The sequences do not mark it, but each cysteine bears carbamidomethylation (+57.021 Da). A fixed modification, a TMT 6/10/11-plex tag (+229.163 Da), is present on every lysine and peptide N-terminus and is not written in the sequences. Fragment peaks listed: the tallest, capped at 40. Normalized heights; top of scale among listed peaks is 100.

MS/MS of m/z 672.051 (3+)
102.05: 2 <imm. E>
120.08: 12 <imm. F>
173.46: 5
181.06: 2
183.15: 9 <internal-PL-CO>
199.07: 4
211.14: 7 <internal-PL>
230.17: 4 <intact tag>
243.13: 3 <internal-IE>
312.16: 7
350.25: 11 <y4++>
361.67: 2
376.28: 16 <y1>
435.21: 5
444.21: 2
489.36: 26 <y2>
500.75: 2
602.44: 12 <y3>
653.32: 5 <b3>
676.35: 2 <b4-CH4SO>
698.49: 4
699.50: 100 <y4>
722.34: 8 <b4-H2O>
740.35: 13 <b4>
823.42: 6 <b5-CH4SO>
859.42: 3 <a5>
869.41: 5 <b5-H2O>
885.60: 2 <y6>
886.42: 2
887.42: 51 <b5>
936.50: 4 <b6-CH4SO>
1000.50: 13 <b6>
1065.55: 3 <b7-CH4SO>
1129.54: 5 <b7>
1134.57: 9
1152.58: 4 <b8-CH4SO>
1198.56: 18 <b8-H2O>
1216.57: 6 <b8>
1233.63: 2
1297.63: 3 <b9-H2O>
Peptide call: M(ox)FESFIESVPLLK
ID confidence: 99%
Mods: oxidation on M1 | Molecular formula: C89[13C]8H154N16[15N]2O25S | Calculated mass: 2013.1262 Da | Bond coverage: 10 of 12 | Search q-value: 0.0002 | From protein: cAMP-dependent protein kinase type II-alpha regulatory subunit (PRKAR2A, P13861) | Protein positions: 251-263 | Observed mass: 2013.131 Da | Order not shown by the fragments: M1-E3

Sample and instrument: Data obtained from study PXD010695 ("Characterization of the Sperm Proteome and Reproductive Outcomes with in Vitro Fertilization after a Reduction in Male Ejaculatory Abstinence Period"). Sample organism: Homo sapiens. Experimental condition: material: sperm from semen; clinical group: normal. Protease: trypsin. Setup: Orbitrap Fusion, HCD.